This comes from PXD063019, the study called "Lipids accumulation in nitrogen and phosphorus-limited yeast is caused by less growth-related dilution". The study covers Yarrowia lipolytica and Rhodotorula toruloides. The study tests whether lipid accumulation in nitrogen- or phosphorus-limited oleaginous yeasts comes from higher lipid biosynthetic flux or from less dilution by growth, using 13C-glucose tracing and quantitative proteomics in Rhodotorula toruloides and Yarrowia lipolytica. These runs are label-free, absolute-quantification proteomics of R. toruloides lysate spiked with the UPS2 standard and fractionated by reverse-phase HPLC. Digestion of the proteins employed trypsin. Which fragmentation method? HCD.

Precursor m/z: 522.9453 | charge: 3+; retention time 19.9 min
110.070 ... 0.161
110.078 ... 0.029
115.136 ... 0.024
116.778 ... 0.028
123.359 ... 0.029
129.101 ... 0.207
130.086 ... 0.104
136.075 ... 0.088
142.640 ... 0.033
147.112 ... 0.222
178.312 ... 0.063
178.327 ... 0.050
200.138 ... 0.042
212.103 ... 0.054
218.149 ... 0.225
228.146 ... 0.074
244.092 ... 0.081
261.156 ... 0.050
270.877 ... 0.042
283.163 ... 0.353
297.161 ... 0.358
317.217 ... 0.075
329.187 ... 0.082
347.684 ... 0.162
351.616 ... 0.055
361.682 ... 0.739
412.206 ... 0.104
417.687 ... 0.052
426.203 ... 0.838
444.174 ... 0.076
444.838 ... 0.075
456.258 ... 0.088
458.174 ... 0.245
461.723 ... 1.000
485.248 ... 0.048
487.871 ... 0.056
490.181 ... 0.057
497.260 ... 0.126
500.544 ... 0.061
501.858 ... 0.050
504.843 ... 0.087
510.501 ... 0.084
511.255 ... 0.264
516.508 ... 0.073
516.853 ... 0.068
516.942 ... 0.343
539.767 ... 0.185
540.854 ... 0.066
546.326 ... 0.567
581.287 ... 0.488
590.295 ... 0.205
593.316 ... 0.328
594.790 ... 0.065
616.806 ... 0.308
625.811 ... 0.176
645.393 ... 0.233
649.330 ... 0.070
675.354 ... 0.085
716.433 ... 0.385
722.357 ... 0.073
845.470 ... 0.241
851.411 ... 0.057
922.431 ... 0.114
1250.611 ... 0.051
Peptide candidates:
1. LRGEHEEAVGTAVAK: 0.99
Modified residues: none
Elemental formula: C66H111N21O23
Intensity explained: 76%
Cleavages seen: 13 of 14
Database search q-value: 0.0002
Precursor neutral mass: 1565.814 Da
Stretches of unproven order: G3-E4
Assigned peaks: {"b(8)++": 461.72, "b(7)++": 426.20, "b(6)++": 361.68, "y(6)": 546.33, "b(11)-H2O++": 581.29, "y(8)": 716.43, "b(5)++": 297.16, "prec-H2O+++": 516.94, "b(5)": 593.32, "b(12)-H2O++": 616.81, "b(9)++": 511.26, "y(9)": 845.47, "y(7)": 645.39, "y(2)": 218.15, "y(1)": 147.11, "y(1)-H2O": 129.10, "b(11)++": 590.30, "b(10)++": 539.77, "b(12)++": 625.81, "immonium H": 110.07, "b(8)": 922.43, "y(1)-NH3": 130.09, "b(4)": 456.26, "b(13)++": 675.35, "y(3)": 317.22, "b(6)": 722.36, "y(13)++": 649.33, "b(7)": 851.41, "b(7)-NH3++": 417.69, "b(12)": 1250.61, "y(14)+++": 485.25, "y(2)-H2O": 200.14}